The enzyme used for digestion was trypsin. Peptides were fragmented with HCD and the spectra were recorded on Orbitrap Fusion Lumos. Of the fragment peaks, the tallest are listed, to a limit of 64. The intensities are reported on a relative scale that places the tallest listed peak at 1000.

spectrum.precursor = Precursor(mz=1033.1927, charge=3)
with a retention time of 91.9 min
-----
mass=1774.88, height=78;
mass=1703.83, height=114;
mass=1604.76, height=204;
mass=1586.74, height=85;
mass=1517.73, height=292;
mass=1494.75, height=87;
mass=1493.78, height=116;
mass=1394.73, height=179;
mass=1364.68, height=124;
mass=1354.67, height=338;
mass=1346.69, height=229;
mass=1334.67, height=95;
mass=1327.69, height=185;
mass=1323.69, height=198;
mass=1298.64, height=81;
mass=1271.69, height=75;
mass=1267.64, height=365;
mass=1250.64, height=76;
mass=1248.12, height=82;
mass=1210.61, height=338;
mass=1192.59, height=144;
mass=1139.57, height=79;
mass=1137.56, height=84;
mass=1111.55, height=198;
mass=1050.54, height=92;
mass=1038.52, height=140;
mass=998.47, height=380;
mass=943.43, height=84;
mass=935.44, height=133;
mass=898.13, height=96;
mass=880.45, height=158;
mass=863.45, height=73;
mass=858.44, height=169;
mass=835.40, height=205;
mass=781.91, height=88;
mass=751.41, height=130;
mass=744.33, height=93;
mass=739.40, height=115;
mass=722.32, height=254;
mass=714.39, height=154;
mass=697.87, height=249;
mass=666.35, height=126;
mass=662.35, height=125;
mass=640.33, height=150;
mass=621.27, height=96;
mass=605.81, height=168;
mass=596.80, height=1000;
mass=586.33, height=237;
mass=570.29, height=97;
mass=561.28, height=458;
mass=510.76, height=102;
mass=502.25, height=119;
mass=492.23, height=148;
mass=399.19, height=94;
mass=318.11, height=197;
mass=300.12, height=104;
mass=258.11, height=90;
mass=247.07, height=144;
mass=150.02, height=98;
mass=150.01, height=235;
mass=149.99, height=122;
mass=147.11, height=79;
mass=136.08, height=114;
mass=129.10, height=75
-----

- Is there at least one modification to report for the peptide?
  No, nothing to report.

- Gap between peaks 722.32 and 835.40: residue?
  Observed difference: 113.08. Matching residue: leucine or isoleucine (L/I). Residue mass: 113.08.

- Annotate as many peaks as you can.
  129.10 -> y_1-H2O | 136.08 -> immonium Y | 147.11 -> y_1 | 492.23 -> y_4 | 510.76 -> b_10-H2O++ | 561.28 -> b_11-H2O++ | 570.29 -> b_11++ | 596.80 -> b_12-H2O++ | 605.81 -> b_12++ | 621.27 -> y_5 | 662.35 -> b_13++ | 697.87 -> b_14++ | 722.32 -> y_6 | 751.41 -> b_7 | 781.91 -> b_16-H2O++ | 835.40 -> y_7 | 863.45 -> b_17-H2O++ | 880.45 -> b_8 | 998.47 -> y_8 | 1038.52 -> b_10 | 1050.54 -> b_21++ | 1111.55 -> y_9 | 1139.57 -> b_11 | 1192.59 -> b_12-H2O | 1210.61 -> b_12 | 1267.64 -> y_11 | 1323.69 -> b_13 | 1354.67 -> y_12 | 1394.73 -> b_14 | 1493.78 -> b_15 | 1517.73 -> y_13 | 1586.74 -> y_14-H2O | 1604.76 -> y_14 | 1703.83 -> y_15 | 1774.88 -> y_16

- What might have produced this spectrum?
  {"HAVQTTLESATAIAVSYSGVLYITETDEK": "highly likely, 95%"}

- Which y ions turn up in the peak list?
  y1, y4, y5, y6, y7, y8, y9, y11, y12, y13, y14, y15 and y16.

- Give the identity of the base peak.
  m/z 596.80 is identified as b_12-H2O++, representing the first 12 residues (HAVQTTLESATA), charge 2+ after loss of water.